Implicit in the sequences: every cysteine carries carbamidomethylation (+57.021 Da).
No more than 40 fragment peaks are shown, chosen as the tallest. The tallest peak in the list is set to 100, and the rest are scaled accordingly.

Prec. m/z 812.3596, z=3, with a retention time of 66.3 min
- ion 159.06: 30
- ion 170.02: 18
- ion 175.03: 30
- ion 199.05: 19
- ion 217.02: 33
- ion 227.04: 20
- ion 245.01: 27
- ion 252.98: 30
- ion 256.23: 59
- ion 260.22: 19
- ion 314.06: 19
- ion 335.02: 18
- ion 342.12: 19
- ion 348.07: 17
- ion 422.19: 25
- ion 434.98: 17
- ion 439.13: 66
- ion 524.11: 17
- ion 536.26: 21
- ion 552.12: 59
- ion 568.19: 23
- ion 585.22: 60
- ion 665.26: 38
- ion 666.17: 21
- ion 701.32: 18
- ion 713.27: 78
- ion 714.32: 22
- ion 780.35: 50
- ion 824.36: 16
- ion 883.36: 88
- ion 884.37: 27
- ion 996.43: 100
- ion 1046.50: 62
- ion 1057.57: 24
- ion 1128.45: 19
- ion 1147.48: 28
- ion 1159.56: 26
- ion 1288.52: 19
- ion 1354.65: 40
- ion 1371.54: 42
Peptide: DHWIIDTDYETYAVQYSCR (confident)
Modified residues: only the fixed ones; Calculated mass: 2434.0536 Da; Backbone bonds with an ion: 15 of 18; Measured neutral mass: 2434.057 Da; Cleavage: one end was not made by the enzyme
Ion assignments: 159.06 imm. W, 175.03 y1, 252.98 b2, 335.02 y2, 422.19 y3, 439.13 b3, 552.12 b4, 568.19 y4-17, 585.22 y4, 665.26 b5, 666.17 b5 13C, 713.27 y5, 714.32 y5 13C, 780.35 b6, 883.36 y7, 884.37 y7 13C, 996.43 b8, 1046.50 y8, 1147.48 y9, 1159.56 b9, 1288.52 b10, 1371.54 b11-18

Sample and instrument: The protease used was trypsin. Fragmentation was done with HCD. Expect fragment mass errors of up to 0.5 m/z.